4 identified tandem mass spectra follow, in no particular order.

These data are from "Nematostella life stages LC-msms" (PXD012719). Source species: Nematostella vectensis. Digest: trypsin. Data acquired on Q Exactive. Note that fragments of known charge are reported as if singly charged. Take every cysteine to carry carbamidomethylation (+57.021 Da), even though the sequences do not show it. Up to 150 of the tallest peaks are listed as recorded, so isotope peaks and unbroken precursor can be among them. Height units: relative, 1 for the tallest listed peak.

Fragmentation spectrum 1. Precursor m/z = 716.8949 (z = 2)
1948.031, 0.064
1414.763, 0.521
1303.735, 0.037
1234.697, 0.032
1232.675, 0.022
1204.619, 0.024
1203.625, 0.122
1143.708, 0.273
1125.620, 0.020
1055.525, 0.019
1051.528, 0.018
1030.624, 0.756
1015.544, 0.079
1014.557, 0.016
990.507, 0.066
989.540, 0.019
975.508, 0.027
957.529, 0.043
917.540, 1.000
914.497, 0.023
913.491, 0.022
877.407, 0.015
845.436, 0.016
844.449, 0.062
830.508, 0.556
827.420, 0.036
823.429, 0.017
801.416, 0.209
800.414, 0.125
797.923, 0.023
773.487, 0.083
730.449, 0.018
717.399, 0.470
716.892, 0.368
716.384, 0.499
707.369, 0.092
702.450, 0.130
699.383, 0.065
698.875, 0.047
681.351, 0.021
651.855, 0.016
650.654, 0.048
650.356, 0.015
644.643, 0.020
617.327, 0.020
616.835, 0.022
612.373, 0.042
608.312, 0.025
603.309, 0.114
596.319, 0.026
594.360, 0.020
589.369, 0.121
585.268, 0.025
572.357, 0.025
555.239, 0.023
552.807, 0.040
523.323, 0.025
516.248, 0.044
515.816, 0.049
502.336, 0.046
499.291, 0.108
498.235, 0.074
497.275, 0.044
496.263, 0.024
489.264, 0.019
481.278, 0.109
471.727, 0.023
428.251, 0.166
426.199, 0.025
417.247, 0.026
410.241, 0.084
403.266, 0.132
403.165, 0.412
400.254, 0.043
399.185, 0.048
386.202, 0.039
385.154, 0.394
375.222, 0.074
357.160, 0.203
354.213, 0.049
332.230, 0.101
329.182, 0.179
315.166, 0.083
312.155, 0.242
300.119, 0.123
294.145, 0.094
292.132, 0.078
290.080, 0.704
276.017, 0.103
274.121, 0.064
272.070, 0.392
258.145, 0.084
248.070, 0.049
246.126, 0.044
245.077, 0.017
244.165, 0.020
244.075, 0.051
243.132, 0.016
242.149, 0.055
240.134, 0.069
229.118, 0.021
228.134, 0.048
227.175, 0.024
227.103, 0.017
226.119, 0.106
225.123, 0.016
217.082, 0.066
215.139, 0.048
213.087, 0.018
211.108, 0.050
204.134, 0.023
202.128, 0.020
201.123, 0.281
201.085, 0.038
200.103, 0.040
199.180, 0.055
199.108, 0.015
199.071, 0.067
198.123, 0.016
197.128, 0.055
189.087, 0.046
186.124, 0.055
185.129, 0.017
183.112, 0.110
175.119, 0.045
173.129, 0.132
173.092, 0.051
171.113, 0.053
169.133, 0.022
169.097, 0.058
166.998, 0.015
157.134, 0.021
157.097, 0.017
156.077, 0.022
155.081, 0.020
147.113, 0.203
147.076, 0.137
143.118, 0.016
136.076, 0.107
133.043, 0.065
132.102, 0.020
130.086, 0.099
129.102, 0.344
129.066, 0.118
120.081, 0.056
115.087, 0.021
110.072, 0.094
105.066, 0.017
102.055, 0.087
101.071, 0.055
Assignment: ECILSGALSVAGKK, probability 99%
Source protein: Rab GDP dissociation inhibitor (NEMVEDRAFT_v1g163393, A7RW44)
What each peak is: internal GA-28 101.071; a1 102.055; internal GA 129.066; y1-18 129.102; y1-17 130.086; imm C(cam) 133.043; internal VA-28 143.118; y1 147.113; internal AL-28 157.134; internal VA 171.113; internal LS-28 173.129; internal LS-18 183.112; internal AL 185.129; internal GK 186.124; internal IL-28 199.180; internal LS 201.123; internal LS iso1 202.128; internal IL 227.175; internal VAG 228.134; internal LSG-18 240.134; internal GAL 242.149; internal CI-28 246.126; internal LSG 258.145; b2-18 272.070; internal CI 274.121; b2 290.080; internal SVAG 315.166; internal LSGA 329.182; y3 332.230; b3-18 385.154; b3 403.165; y4 403.266; b4-18 498.235; y5 502.336; y11^2 515.816; b4 516.248; y12^2 572.357; b5-18 585.268; y6 589.369; y7 702.450; precursor^2 716.892; precursor^2 iso1 717.399; y8 773.487; y9 830.508; y10 917.540; y11 1030.624; y12 1143.708; y13 1303.735

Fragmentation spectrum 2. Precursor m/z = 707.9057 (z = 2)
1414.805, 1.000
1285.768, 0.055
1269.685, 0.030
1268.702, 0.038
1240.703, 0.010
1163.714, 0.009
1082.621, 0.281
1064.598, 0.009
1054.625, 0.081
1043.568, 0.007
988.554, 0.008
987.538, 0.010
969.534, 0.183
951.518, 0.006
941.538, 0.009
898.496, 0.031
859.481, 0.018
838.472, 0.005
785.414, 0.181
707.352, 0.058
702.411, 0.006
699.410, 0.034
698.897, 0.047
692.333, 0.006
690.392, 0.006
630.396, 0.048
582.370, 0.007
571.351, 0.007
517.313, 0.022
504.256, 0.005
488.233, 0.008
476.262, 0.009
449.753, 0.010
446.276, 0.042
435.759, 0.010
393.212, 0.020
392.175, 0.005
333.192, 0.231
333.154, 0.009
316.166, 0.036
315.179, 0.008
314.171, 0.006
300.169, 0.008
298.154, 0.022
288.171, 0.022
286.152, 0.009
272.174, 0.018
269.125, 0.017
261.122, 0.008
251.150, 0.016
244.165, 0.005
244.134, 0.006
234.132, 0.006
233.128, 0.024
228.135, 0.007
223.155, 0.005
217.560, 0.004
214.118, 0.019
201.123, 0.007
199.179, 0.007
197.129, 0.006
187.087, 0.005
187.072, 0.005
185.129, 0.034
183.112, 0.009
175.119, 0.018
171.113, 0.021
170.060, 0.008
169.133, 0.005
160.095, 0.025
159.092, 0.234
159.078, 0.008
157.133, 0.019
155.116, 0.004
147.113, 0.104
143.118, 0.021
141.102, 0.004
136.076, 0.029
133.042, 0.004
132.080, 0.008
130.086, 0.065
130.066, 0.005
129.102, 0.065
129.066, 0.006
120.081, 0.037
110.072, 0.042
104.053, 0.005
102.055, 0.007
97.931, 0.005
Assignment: ERGITIDIALWK, probability 99%
What each peak is: a1 102.055; y1-18 129.102; y1-17 130.086; internal GI-28 143.118; y1 147.113; internal IA-28 157.133; imm W 159.092; imm W iso1 160.095; internal GI 171.113; internal IA 185.129; b2-17 269.125; internal LW-28 272.174; b2 286.152; internal LW 300.169; a3 315.179; y2-17 316.166; y2 333.192; b7^2 393.212; y3 446.276; b8^2 449.753; b9-18^2 476.262; y4 517.313; y5 630.396; precursor-18^2 698.897; b7 785.414; b8 898.496; y8-18 941.538; b9-18 951.518; b9 969.534; y9-18 1054.625; b10 1082.621; a11 1240.703; b11 1268.702; y11 1285.768; precursor 1414.805

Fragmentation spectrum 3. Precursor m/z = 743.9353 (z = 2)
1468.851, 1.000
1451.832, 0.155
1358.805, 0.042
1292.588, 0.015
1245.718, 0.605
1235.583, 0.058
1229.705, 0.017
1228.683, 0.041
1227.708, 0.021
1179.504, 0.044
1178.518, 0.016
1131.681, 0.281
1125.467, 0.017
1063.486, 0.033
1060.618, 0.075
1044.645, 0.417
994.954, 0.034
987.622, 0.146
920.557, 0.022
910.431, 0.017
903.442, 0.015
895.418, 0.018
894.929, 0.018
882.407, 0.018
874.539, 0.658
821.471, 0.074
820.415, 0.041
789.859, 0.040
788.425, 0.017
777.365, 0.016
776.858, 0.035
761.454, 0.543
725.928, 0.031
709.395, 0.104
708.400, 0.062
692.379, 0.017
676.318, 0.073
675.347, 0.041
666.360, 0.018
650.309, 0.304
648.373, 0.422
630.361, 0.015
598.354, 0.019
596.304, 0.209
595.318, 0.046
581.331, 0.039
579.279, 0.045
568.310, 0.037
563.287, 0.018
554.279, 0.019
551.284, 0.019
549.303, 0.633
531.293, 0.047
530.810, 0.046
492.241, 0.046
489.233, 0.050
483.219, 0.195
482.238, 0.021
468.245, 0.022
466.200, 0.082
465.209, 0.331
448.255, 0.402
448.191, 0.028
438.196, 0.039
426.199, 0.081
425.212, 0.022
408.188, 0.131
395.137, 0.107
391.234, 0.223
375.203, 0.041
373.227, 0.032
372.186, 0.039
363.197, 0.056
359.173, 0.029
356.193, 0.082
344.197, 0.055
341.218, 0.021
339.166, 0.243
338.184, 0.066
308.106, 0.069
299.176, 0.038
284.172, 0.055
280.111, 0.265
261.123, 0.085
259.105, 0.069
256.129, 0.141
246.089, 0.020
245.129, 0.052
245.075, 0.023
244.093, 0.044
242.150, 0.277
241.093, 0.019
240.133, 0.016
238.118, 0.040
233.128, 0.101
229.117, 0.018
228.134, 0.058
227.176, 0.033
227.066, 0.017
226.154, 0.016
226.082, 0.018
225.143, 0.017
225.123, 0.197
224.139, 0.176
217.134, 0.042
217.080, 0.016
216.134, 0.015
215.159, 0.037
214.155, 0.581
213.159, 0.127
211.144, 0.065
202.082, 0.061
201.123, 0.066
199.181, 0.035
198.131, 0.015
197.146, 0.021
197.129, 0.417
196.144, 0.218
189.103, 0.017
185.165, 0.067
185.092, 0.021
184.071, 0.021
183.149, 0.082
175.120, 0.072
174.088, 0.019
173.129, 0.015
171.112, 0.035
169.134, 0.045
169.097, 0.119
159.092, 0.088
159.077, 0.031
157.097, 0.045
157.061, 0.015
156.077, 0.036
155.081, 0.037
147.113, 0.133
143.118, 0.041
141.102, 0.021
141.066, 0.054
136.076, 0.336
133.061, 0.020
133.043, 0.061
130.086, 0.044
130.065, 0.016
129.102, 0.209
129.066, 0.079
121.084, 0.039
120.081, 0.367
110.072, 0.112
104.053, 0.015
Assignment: QLNSGLLLVTGPFK, probability 99%
Source protein: Large ribosomal subunit protein eL6 (NEMVEDRAFT_v1g236919, A7S4S4)
What each peak is: imm F 120.081; imm F iso1 121.084; y1-18 129.102; y1-17 130.086; internal TG-18 141.066; internal GL-28 143.118; y1 147.113; internal GP 155.081; internal TG 159.077; internal GL 171.112; internal VT-28 173.129; internal NS-28 174.088; internal NS-18 184.071; internal LV-28 185.165; internal LL-28 199.181; internal VT 201.123; internal NS 202.082; internal LV 213.159; a2 214.155; a2 iso1 215.159; internal PF-28 217.134; b2-18 224.139; b2-17 225.123; b2-18 iso1 225.143; internal LL 227.176; internal LN 228.134; internal TGP-18 238.118; internal NSG-18 241.093; b2 242.150; internal PF 245.129; internal TGP 256.129; internal NSG 259.105; b3-18 338.184; b3-17 339.166; b3 356.193; internal LNSG 372.186; y3-18 373.227; y3 391.234; b4-18 425.212; b4-17 426.199; y4 448.255; b5-18 482.238; b5-17 483.219; y5-18 531.293; y5 549.303; b6-18 595.318; b6-17 596.304; y6-18 630.361; y6 648.373; b7-18 708.400; y7 761.454; y8 874.539; b9-18 920.557; y9 987.622; y10 1044.645; y11 1131.681; y12-18 1227.708; y12-17 1228.683; y12 1245.718; y13 1358.805

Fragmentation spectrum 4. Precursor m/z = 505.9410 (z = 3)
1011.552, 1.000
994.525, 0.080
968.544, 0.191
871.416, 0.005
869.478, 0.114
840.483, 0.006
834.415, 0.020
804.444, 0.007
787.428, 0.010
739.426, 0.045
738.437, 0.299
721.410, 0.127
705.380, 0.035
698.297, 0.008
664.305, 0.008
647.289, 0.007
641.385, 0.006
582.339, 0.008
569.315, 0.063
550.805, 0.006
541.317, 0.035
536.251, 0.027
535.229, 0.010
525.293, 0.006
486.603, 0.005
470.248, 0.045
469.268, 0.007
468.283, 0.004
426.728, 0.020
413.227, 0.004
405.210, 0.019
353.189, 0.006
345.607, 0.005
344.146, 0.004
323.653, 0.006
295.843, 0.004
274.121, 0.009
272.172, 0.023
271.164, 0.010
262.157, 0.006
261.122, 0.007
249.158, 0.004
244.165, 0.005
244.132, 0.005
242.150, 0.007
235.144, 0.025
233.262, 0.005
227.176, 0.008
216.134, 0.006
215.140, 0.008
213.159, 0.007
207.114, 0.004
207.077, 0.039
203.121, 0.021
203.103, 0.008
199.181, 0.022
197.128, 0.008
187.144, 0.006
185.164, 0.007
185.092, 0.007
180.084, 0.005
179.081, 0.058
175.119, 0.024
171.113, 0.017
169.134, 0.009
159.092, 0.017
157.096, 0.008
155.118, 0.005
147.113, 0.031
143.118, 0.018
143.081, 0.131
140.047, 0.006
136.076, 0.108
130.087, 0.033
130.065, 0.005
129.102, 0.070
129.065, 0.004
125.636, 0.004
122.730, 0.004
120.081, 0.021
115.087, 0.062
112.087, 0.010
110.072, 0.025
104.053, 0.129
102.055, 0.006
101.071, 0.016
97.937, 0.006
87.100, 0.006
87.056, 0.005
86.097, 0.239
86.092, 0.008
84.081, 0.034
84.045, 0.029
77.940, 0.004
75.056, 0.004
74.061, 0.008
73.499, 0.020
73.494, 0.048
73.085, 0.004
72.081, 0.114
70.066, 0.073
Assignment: RAGQGVIGLQMGSNK, probability 99%
Source protein: Transgelin (NEMVEDRAFT_v1g161196, A7RPC0)
What each peak is: imm V 72.081; imm V iso1 73.085; y1^2 74.061; imm Q-17 84.045; imm K-17 84.081; imm L/I 86.097; imm N 87.056; imm L/I iso1 87.100; imm Q 101.071; imm M 104.053; imm R-17 112.087; y1-18 129.102; y1-17 130.087; y1 147.113; b4^2 207.114; y2-17 244.132; y6-18^2 323.653; y4 405.210; b4 413.227; b5 470.248; y5 536.251; b6 569.315; y6-17 647.289; y6 664.305; b8-18 721.410; b8 739.426; y8 834.415